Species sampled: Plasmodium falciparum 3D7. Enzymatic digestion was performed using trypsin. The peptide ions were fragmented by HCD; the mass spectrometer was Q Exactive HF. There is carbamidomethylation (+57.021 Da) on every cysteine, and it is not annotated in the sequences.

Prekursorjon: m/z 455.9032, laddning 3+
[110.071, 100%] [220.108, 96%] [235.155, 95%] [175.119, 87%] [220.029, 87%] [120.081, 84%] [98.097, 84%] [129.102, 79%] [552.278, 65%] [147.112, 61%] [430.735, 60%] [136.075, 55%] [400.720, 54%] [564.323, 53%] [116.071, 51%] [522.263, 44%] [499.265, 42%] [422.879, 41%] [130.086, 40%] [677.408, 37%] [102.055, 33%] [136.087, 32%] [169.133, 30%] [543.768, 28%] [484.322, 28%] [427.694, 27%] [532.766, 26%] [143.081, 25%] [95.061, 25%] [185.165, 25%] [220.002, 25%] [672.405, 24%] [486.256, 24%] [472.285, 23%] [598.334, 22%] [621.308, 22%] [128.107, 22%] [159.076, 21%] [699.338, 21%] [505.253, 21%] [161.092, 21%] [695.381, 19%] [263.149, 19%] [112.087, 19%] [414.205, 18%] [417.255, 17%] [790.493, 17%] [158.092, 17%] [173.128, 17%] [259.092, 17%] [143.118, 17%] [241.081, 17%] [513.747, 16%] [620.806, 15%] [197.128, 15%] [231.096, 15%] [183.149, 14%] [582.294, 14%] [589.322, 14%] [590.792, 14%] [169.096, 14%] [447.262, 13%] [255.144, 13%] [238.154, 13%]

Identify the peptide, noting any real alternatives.
1. STEEELLFNKR	99%

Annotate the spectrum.
175.119	y1
417.255	y3
564.323	y4
677.408	y5
790.493	y6
158.092	y1-NH3
161.092	a2
102.055	immonium E
112.087	immonium R-NH3
120.081	immonium F

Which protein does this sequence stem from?
Protein DOP1 homolog PFC0245c (PFC0245c, O97239), residues 1423 to 1433.